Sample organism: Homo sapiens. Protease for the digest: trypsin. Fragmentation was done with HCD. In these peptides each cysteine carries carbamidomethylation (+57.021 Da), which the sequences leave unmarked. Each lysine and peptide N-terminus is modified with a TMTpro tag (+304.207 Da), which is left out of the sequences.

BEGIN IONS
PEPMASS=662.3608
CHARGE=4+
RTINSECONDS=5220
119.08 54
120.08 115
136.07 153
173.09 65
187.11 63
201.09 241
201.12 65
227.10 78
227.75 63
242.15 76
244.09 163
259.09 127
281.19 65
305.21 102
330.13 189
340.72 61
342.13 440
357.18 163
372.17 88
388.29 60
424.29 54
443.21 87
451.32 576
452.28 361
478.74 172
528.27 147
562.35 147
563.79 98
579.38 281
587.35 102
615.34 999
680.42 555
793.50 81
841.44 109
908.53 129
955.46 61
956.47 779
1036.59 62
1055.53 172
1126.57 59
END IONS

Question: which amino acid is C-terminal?
Lysine (K)

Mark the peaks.
451.32: y1 +K, 579.38: y2 +Q, 680.42: y3 +T, 340.72: y3^2, 793.50: y4 +I, 908.53: y5 +D, 1036.59: y6 +Q, 452.28: b1 +F, 615.34: b2 +Y, 841.44: b4 +PE, 956.47: b5 +D, 1055.53: b6 +V, 1126.57: b7 +A, 562.35: y2-NH3, 424.29: a1, 587.35: a2, 173.09: internal AE-CO, 201.09: internal AE, 227.10: internal PE, 242.15: internal IQ, 244.09: internal QD, 259.09: internal EE, 330.13: internal AEE, 342.13: internal PED, 357.18: internal IQD, 372.17: internal EEL, 443.21: internal AEEL, 120.08: imm F, 136.07: imm Y, 305.21: cleaved tag

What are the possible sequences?
FYPEDVAEELIQDITQK, very strong

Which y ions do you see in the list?
y1, y2, y3, y4, y5 and y6.

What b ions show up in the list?
b1, b2, b4, b5, b6 and b7.

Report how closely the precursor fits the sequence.
We calculate m/z 662.3594, so the error is +2.1 ppm.

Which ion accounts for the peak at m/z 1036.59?
m/z 1036.59 = y6; the last 6 residues (QDITQK), charge 1+.